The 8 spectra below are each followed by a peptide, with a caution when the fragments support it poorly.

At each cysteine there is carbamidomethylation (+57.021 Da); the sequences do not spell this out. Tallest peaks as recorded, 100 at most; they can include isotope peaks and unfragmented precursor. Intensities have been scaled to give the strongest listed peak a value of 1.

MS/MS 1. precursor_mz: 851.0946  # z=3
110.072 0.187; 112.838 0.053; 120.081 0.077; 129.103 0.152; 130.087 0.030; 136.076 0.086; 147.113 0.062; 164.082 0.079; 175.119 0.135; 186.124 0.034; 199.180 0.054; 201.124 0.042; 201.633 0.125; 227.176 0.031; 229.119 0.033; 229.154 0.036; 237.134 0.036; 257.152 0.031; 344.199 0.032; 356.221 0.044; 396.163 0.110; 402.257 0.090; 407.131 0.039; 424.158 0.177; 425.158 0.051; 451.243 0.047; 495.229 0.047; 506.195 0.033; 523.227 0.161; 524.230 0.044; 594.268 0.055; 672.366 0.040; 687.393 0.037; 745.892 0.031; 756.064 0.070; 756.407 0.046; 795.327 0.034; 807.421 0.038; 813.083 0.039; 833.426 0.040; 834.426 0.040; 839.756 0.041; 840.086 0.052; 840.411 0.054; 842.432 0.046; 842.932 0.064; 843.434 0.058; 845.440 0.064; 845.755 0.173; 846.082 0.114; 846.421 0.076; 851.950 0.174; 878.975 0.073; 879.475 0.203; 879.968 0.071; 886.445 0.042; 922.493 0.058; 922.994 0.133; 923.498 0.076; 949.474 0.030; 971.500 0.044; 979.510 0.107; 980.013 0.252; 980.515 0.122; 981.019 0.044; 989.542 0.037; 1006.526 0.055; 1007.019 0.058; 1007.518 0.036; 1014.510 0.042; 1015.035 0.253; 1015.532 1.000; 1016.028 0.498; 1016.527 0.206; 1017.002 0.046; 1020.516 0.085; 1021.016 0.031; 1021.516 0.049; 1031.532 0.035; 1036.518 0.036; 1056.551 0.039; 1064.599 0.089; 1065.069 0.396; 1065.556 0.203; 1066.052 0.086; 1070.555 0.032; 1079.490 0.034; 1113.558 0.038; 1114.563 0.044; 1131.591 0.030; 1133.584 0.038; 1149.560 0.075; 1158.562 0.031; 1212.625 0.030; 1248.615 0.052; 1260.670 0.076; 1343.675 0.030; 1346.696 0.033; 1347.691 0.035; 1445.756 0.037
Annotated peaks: 1015.035 (y19^2+), 110.072 (imm H), 424.158 (b4), 523.227 (b5), 175.119 (y1), 201.633 (y3^2+), 396.163 (a4), 979.510 (y18^2+), 402.257 (y3), 878.975 (y16^2+), 922.493 (y17^2+), 1007.019 (y19-NH3^2+ isotope), 1006.526 (y19-NH3^2+), 594.268 (b6), 425.158 (b4 isotope), 495.229 (a5), 524.230 (b5 isotope), 1114.563 (y10-NH3 isotope), 1014.510 (y9-NH3), 886.445 (y8-NH3), 407.131 (b4-NH3), 1113.558 (y10-NH3), 687.393 (y6), 1007.518 (y19-NH3^2+ 2nd isotope), 1031.532 (y9), 795.327 (b8), 506.195 (b5-NH3), 344.199 (y6^2+), 1212.625 (y11-NH3), 1343.675 (y12-NH3)
Candidates, best first:
  N[Deamidated]GNHVANSPVSIMVVQSEIGDARR: 55%
  NGNHVANSPVSIMVVQ[Deamidated]SEIGDARR: 15%
  NGN[Deamidated]HVANSPVSIMVVQSEIGDARR: 10%
Too few site-determining ions to place the modification firmly.

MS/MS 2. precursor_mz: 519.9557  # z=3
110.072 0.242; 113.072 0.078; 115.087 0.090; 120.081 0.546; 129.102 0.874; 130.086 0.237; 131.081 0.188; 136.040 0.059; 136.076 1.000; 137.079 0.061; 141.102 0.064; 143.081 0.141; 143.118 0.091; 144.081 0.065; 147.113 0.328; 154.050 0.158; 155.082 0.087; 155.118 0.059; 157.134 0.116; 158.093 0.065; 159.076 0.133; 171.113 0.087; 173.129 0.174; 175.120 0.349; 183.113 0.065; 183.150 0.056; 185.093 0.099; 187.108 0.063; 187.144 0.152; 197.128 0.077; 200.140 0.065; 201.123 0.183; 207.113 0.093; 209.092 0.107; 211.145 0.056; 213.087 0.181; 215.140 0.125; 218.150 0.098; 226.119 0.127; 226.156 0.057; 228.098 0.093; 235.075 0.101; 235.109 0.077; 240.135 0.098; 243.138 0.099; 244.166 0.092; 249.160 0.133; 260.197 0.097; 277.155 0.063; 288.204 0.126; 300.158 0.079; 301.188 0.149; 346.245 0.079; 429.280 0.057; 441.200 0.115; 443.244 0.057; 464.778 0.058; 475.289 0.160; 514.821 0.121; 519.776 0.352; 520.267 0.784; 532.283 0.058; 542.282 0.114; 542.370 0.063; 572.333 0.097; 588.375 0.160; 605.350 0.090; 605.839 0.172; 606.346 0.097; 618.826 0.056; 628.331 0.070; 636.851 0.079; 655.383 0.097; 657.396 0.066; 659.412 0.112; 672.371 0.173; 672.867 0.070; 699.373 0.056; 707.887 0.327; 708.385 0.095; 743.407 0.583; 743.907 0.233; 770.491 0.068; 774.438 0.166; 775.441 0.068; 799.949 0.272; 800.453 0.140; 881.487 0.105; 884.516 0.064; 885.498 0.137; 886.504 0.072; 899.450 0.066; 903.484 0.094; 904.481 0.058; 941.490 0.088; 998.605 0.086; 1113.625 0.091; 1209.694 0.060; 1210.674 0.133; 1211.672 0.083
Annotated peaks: 129.102 (y1-H2O), 147.113 (y1), 130.086 (y1-NH3), 201.123 (y2-NH3), 774.438 (y7), 588.375 (y5), 475.289 (y4), 226.119 (b2-NH3), 542.282 (b10^2+), 659.412 (y6), 243.138 (b4^2+), 218.150 (y2), 655.383 (b6), 903.484 (y8), 346.245 (y3), 113.072 (b2-H2O^2+), 775.441 (y7 isotope), 899.450 (b8), 200.140 (y2-H2O), 904.481 (y8 isotope), 443.244 (y8-H2O^2+)
Candidates, best first:
  NKLEGLEDALQ[Deamidated]KAK: 99%
Monoisotopic mass: 1556.8410 Da
Share of listed intensity explained: 23%

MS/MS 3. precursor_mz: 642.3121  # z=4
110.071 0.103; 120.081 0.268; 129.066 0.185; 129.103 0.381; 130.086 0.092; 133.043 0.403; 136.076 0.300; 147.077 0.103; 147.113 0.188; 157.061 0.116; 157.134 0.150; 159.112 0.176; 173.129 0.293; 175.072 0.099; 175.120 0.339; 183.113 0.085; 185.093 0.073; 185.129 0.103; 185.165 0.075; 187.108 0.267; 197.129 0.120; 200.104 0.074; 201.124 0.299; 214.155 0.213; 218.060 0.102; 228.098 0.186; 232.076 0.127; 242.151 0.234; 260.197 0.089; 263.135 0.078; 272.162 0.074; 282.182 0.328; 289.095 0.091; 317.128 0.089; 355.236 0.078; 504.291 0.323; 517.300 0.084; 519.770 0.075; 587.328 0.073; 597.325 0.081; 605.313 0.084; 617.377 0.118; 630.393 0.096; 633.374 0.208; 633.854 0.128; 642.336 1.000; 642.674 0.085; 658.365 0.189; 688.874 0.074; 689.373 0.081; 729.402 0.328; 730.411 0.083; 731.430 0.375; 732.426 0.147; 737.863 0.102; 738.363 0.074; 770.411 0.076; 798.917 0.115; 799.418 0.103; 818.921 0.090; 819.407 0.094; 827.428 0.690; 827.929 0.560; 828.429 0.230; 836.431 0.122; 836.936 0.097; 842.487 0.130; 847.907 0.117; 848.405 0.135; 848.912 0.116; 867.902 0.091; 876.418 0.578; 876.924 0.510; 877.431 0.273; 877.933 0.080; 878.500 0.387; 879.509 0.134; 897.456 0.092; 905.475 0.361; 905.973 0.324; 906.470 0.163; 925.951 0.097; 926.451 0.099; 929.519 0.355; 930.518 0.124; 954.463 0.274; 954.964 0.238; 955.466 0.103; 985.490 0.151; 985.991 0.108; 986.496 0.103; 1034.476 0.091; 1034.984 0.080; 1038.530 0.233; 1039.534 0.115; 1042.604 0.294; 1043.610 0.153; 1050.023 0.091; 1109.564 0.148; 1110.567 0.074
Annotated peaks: 827.428 (y16-H3PO4^2+), 876.418 (y16^2+), 827.929 (y16-H3PO4^2+ isotope), 876.924 (y16^2+ isotope), 133.043 (imm C(cam)), 905.475 (y18-H3PO4^2+), 175.120 (y1), 282.182 (b3-H2O), 905.973 (y18-H3PO4^2+ isotope), 504.291 (y5), 136.076 (imm Y), 954.463 (y18^2+), 877.431 (y16^2+ 2nd isotope), 187.108 (b2), 954.964 (y18^2+ isotope), 242.151 (internal-LAG), 828.429 (y16-H3PO4^2+ 2nd isotope), 159.112 (a2), 906.470 (y18-H3PO4^2+ 2nd isotope), 985.490 (y19-H3PO4^2+), 848.405 (y15^2+ isotope), 617.377 (y6), 847.907 (y15^2+), 848.912 (y15^2+ 2nd isotope), 798.917 (y15-H3PO4^2+), 985.991 (y19-H3PO4^2+ isotope), 955.466 (y18^2+ 2nd isotope), 986.496 (y19-H3PO4^2+ 2nd isotope), 799.418 (y15-H3PO4^2+ isotope), 737.863 (y13^2+), 926.451 (y17^2+ isotope), 925.951 (y17^2+), 289.095 (internal-GAC), 867.902 (y16-NH3^2+), 1034.476 (y19^2+), 317.128 (internal-CGV), 689.373 (y13-H3PO4^2+ isotope), 877.933 (y16^2+ 3rd isotope), 1034.984 (y19^2+ isotope), 770.411 (y14-H3PO4^2+), 272.162 (internal-SLA), 738.363 (y13^2+ isotope), 200.104 (internal-AGA), 688.874 (y13-H3PO4^2+)
Candidates, best first:
  VSLAGACGVGGYGS[Phospho]RSLYNLGGSKR: 50%
  VSLAGACGVGGYGSRS[Phospho]LYNLGGSKR: 45%
Too few site-determining ions to place the modification firmly.

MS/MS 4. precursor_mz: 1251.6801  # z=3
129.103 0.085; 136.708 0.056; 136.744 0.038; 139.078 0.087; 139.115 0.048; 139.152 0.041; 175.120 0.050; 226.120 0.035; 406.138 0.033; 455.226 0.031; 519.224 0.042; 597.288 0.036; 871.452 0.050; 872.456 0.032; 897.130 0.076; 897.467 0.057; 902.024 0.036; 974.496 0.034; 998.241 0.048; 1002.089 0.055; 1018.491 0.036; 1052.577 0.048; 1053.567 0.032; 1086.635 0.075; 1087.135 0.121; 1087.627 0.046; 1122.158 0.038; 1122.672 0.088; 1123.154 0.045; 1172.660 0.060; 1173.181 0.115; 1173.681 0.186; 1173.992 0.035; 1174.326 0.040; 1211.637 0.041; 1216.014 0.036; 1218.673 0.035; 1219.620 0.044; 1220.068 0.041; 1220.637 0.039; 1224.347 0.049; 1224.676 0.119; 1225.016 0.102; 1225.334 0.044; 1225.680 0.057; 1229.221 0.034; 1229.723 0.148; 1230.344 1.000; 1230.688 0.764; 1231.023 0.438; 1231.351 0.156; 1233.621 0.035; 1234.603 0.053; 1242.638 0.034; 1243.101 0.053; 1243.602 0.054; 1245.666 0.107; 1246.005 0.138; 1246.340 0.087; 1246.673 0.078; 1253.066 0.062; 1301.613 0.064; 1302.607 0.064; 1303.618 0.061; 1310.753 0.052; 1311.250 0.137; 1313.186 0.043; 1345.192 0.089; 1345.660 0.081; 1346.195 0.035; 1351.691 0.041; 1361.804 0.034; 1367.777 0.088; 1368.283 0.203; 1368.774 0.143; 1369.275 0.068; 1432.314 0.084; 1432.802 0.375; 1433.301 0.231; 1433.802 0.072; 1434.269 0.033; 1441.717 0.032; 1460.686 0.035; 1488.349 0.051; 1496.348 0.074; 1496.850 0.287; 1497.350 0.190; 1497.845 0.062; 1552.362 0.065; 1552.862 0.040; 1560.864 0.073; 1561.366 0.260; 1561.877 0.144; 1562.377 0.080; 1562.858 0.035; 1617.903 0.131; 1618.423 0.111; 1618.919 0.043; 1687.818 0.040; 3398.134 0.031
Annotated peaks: 1496.850 (y27^2+ isotope), 1561.366 (y28^2+ isotope), 1368.283 (y25^2+ isotope), 1497.350 (y27^2+ 2nd isotope), 1229.723 (y23^2+ isotope), 1561.877 (y28^2+ 2nd isotope), 1368.774 (y25^2+ 2nd isotope), 1246.005 (precursor-NH3^3+ isotope), 1311.250 (y24^2+ isotope), 1617.903 (b30^2+), 1087.135 (y20^2+ isotope), 1245.666 (precursor-NH3^3+), 1367.777 (y25^2+), 1246.340 (precursor-NH3^3+ 2nd isotope), 1432.314 (y26^2+), 1562.377 (y28^2+ 3rd isotope), 1246.673 (precursor-NH3^3+ 3rd isotope), 1086.635 (y20^2+), 1496.348 (y27^2+), 1560.864 (y28^2+), 1369.275 (y25^2+ 3rd isotope), 1552.362 (y28-NH3^2+), 1497.845 (y27^2+ 3rd isotope), 1310.753 (y24^2+), 175.120 (y1), 1052.577 (y9), 1087.627 (y20^2+ 2nd isotope), 519.224 (b5), 1552.862 (y28-NH3^2+ isotope), 1122.158 (y21^2+), 1018.491 (b9), 1361.804 (y12), 1229.221 (y23^2+), 406.138 (b4), 455.226 (b5-CH4SO)
Candidates, best first:
  SM[Oxidation]GNLLEKENYLTAGLTVGQVRPLVPLQPVTQNR at M+1: 65%
  SM[Oxidation]GNLLEKENYLTAGLTVGQ[Deamidated]VRPLVPLQPVTQNR: 10%
  SM[Oxidation]GNLLEKEN[Deamidated]YLTAGLTVGQVRPLVPLQPVTQNR: 10%
A deamidated peptide is hard to tell from a heavier isotope of the unmodified one.

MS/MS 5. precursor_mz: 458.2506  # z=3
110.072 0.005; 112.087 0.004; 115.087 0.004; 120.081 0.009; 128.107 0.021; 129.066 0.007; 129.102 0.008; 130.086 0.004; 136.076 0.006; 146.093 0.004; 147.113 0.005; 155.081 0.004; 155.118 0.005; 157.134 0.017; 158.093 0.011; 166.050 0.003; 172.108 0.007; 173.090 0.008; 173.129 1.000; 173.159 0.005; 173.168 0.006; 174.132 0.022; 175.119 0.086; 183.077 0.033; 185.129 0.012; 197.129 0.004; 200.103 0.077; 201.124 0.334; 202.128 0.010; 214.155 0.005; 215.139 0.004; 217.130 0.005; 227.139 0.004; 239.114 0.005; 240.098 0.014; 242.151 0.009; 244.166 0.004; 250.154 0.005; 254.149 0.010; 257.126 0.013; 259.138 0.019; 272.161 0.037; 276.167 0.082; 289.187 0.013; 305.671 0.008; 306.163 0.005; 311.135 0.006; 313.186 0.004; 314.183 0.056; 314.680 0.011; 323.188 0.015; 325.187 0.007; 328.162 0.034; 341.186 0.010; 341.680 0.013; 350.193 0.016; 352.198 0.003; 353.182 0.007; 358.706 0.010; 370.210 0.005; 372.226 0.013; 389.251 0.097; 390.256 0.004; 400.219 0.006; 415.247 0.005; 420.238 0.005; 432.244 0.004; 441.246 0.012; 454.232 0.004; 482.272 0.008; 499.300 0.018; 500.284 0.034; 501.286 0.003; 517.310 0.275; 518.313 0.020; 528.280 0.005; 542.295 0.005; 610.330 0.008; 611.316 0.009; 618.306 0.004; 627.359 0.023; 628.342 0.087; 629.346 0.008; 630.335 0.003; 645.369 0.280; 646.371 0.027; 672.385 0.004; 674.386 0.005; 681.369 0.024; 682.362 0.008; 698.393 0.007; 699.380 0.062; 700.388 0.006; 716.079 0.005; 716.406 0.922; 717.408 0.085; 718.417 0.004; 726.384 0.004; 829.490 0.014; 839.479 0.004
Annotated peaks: 173.129 (a2), 201.124 (b2), 517.310 (y4), 389.251 (y3), 175.119 (y1), 500.284 (y4-NH3), 174.132 (a2 isotope), 518.313 (y4 isotope), 499.300 (y4-H2O), 372.226 (y3-NH3), 158.093 (y1-NH3), 202.128 (b2 isotope), 242.151 (internal-LQ), 250.154 (y4-H2O^2+), 214.155 (internal-LQ-CO), 390.256 (y3 isotope), 197.129 (internal-TL-H2O), 112.087 (imm R-NH3), 215.139 (internal-TL), 501.286 (y4-NH3 isotope), 630.335 (y11^2+)
Candidates, best first:
  ISELEGNLQTLR: 45%

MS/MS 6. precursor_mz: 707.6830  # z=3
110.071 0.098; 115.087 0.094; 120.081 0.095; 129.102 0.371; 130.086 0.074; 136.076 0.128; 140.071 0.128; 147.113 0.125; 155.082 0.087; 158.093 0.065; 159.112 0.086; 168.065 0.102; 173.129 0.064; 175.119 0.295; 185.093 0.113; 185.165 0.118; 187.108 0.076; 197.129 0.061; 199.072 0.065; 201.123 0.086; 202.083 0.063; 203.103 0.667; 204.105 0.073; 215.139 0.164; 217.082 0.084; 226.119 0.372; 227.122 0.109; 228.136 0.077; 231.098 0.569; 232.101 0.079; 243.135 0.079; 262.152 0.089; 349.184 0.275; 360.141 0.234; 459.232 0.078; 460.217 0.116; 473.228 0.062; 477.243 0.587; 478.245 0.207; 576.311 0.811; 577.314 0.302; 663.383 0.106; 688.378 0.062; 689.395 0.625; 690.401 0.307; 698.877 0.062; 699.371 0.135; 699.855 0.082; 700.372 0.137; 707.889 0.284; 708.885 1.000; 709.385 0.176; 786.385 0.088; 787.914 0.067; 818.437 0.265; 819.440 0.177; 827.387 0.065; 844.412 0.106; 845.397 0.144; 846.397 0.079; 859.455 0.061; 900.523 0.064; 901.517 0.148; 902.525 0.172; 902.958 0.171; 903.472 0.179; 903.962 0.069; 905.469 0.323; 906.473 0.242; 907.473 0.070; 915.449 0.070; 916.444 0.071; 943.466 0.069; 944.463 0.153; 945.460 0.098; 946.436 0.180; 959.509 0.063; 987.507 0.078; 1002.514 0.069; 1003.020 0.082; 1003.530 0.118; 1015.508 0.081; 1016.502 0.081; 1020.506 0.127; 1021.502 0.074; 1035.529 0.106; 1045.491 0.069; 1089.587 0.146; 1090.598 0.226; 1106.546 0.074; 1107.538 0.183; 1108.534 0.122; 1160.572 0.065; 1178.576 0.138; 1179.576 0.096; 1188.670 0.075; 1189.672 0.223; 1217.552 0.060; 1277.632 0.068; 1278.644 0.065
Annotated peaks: 576.311 (y5), 203.103 (a2), 689.395 (y6), 477.243 (y4), 231.098 (b2), 905.469 (y8), 690.401 (y6 isotope), 577.314 (y5 isotope), 175.119 (y1), 349.184 (y3), 818.437 (y7), 906.473 (y8 isotope), 360.141 (b3), 478.245 (y4 isotope), 1107.538 (y10), 819.440 (y7 isotope), 215.139 (internal-EL-CO), 1178.576 (y11), 1020.506 (y9), 1108.534 (y10 isotope), 460.217 (y4-NH3), 844.412 (b7), 1179.576 (y11 isotope), 262.152 (y2), 217.082 (internal-SE), 243.135 (internal-EL), 232.101 (b2 isotope), 459.232 (y4-H2O), 228.136 (internal-LN), 1021.502 (y9 isotope), 204.105 (a2 isotope), 907.473 (y8 2nd isotope), 943.466 (b8), 1277.632 (y12), 158.093 (y1-NH3), 199.072 (internal-SE-H2O), 1278.644 (y12 isotope), 827.387 (b7-NH3), 473.228 (b4)
Candidates, best first:
  TEELNKEVASN[Deamidated]SELVQSSR: 85%
Monoisotopic mass: 2120.0233 Da
Share of listed intensity explained: 51%

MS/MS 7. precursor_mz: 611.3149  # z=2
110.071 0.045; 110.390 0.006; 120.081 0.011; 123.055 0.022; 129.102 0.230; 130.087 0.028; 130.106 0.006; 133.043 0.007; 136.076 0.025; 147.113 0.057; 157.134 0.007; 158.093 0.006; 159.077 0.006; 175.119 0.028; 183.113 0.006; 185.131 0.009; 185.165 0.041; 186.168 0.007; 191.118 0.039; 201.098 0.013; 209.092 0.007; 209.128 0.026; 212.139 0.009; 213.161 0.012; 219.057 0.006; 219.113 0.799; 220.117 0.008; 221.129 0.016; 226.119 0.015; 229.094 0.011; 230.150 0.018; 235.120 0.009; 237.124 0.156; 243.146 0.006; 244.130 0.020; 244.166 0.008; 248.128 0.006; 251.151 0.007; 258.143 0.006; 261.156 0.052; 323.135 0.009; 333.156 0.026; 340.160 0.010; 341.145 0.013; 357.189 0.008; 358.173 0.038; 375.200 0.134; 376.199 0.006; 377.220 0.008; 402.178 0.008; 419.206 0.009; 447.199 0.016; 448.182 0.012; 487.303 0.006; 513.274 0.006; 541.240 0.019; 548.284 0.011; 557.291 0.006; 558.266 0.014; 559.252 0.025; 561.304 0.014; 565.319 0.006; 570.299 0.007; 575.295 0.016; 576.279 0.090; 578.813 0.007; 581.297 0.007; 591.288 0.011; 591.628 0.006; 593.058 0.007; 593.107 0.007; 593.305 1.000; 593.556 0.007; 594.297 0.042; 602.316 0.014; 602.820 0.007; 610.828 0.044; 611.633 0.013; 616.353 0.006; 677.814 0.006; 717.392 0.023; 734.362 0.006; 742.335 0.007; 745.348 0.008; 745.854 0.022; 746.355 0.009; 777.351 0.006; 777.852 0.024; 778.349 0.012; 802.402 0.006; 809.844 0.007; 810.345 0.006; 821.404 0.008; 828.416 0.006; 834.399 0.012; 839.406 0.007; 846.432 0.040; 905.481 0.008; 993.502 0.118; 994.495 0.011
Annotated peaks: 219.113 (a2), 846.432 (y8), 175.119 (y1), 717.392 (y7), 558.266 (b5-NH3), 220.117 (a2 isotope), 828.416 (y8-H2O), 183.113 (b2-CH4SO), 158.093 (y1-NH3)
Candidates, best first:
  VM[Oxidation]KEAVSTPSR at M+1: 35%
  DIFAQQRESK: 15%
More than one peptide fits the precursor and some of the fragments.

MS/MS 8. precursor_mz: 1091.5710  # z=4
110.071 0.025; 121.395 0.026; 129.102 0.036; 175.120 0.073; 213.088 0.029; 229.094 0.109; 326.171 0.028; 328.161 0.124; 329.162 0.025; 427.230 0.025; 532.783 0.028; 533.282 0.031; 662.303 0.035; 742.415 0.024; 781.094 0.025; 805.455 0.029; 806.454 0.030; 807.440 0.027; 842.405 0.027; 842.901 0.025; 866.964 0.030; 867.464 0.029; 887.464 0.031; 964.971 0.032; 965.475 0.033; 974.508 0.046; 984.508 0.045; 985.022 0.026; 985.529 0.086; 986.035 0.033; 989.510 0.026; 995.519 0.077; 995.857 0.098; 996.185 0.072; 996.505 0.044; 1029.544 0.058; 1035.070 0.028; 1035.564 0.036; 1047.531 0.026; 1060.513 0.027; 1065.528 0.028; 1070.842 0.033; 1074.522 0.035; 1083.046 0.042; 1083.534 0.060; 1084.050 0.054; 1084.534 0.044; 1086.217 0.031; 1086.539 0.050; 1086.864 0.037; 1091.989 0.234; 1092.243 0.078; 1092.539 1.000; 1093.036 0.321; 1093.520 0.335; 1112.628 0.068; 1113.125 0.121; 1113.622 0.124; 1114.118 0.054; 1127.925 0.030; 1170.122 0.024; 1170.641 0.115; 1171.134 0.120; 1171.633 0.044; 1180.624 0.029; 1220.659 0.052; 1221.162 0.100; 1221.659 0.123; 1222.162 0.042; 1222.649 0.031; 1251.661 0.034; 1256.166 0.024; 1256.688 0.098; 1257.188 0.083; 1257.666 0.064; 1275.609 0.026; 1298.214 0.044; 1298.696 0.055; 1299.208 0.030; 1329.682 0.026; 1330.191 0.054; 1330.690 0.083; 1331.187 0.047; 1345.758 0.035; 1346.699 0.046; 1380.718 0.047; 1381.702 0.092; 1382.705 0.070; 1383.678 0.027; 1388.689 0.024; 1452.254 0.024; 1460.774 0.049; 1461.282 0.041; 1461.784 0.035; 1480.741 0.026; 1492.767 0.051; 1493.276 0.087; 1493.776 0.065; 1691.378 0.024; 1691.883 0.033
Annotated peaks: 328.161 (b3), 1113.622 (y20^2+ isotope), 1221.659 (y22^2+ 2nd isotope), 1113.125 (y20^2+), 229.094 (b2), 1221.162 (y22^2+ isotope), 985.529 (y17^2+), 1330.690 (y24^2+ 2nd isotope), 175.120 (y1), 1114.118 (y20^2+ 2nd isotope), 1330.191 (y24^2+ isotope), 1220.659 (y22^2+), 1380.718 (b13), 1331.187 (y24^2+ 3rd isotope), 984.508 (b9), 1222.162 (y22^2+ 3rd isotope), 1035.564 (y18^2+ isotope), 1251.661 (b12), 986.035 (y17^2+ isotope), 533.282 (y9^2+), 1180.624 (b11), 1035.070 (y18^2+), 1065.528 (y9), 326.171 (internal-EPV), 1329.682 (y24^2+), 1047.531 (y9-H2O), 427.230 (b4), 110.071 (imm H), 329.162 (b3 isotope), 742.415 (y20^3+), 1256.166 (y23^2+), 1170.122 (y21^2+)
Candidates, best first:
  NNVVSVNKEPVAEPDIM[Oxidation]ATNGVVHVITNVLQPPAN[Deamidated]RPQER: 50%
  NNVVSVNKEPVAEPDIM[Oxidation]ATNGVVHVITNVLQPPANRPQ[Deamidated]ER: 15%
  NNVVSVNKEPVAEPDIM[Oxidation]ATNGVVHVITN[Deamidated]VLQPPANRPQER: 10%
Too few site-determining ions to place the modification firmly.

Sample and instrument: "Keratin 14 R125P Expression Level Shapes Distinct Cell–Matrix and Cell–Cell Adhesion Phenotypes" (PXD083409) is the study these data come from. The biological source of the sample is Homo sapiens. Recorded for this sample: material: integrin adhesion complexes from keratinocytes; time: 72 h culture; extract: DTBP-crosslinked integrin adhesion complex isolation, in-gel trypsin digestion. Peptides were produced with trypsin as the protease. Measurements were performed with Q Exactive HF as the instrument.